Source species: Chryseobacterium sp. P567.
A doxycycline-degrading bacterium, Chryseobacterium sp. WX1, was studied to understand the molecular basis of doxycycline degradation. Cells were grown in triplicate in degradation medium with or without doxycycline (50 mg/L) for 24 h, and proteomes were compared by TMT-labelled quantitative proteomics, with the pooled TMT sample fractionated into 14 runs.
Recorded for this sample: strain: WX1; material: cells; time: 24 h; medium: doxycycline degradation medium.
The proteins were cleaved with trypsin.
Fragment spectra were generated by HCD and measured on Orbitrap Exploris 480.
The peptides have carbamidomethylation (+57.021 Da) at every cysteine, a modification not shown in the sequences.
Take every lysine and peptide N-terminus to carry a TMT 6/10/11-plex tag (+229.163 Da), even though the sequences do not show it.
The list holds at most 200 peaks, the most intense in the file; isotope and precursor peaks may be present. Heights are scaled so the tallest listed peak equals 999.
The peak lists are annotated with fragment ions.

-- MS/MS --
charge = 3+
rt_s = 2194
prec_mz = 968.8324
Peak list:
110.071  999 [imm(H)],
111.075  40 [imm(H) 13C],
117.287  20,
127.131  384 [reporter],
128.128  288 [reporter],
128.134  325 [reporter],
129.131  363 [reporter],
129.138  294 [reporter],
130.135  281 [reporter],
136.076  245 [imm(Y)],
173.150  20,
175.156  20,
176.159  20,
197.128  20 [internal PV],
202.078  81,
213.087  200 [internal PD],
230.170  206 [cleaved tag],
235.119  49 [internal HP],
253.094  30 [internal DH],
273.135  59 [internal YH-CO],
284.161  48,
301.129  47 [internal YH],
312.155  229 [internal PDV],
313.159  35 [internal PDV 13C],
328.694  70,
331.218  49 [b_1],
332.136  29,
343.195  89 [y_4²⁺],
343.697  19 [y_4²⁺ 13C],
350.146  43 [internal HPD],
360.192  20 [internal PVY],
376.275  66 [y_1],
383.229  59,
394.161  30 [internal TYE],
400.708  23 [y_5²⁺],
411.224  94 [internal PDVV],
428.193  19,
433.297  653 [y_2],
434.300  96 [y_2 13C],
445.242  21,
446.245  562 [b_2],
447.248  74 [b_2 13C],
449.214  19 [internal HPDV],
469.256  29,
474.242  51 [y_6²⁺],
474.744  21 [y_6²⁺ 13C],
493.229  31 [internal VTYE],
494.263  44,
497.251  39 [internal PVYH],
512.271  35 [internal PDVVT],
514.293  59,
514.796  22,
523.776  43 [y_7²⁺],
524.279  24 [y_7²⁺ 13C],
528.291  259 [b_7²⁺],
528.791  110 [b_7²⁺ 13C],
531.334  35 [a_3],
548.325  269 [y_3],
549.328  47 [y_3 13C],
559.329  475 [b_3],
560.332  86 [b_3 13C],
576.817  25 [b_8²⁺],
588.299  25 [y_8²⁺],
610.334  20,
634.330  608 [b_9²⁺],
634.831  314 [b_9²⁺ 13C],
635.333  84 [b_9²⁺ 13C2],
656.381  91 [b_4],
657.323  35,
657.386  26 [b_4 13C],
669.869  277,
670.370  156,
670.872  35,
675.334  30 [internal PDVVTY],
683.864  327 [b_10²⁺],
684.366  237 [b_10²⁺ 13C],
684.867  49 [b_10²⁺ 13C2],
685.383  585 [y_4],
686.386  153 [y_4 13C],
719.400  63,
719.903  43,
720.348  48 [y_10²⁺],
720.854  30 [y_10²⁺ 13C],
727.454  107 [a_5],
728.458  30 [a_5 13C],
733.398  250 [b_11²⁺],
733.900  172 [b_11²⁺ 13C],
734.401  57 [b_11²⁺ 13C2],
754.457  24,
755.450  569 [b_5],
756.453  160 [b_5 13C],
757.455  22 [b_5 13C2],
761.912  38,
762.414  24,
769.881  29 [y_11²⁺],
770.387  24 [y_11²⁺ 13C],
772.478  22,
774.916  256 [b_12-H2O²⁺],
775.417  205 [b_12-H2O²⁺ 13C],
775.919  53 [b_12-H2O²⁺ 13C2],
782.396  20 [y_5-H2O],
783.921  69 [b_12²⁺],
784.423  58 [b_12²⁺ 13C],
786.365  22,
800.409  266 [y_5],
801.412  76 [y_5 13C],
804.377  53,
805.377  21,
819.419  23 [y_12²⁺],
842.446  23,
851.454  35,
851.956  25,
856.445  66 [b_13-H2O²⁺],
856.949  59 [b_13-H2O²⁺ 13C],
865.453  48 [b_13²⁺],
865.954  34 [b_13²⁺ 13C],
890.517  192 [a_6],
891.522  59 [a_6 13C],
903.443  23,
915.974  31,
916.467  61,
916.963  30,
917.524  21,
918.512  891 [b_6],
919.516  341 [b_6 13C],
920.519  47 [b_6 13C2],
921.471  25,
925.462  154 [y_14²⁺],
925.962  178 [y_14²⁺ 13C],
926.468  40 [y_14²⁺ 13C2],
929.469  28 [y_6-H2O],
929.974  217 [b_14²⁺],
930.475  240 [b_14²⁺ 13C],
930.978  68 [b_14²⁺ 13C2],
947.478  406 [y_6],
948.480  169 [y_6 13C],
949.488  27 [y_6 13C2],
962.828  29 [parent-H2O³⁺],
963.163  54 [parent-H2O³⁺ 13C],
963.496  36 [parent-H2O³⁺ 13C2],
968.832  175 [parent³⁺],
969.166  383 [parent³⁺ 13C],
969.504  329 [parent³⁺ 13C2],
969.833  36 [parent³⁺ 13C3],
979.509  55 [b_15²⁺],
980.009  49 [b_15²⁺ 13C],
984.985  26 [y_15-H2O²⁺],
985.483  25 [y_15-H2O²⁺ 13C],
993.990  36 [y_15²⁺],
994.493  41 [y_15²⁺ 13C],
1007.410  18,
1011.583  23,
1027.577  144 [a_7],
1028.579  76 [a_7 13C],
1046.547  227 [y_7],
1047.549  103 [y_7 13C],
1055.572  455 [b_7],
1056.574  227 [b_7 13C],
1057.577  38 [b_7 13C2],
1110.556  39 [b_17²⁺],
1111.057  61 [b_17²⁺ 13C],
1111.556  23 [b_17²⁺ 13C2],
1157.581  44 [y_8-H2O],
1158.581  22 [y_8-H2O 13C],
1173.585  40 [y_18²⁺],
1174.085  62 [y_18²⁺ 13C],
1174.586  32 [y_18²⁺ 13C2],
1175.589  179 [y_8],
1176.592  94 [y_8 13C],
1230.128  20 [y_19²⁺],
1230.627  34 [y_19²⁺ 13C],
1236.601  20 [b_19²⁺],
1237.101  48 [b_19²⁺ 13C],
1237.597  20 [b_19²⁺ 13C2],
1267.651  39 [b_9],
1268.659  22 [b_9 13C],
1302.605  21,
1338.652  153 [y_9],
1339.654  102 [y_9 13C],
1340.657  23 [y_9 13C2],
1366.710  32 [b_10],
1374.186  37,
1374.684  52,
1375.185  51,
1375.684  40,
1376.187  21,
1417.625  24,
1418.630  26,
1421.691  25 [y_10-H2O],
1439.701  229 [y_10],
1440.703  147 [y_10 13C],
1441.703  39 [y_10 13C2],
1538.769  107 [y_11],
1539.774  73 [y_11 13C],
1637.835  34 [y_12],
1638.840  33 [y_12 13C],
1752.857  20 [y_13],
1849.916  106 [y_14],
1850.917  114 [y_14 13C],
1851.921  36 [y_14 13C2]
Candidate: TDLPVYHPDVVTYEVFDHDGK
Estimated probability: 99%
Formula: C128[13C]8H200N28[15N]2O40
Monoisotopic mass: 2903.4747 Da
Backbone bonds with an ion: 20 of 20
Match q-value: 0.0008
Residues the ladder does not order: none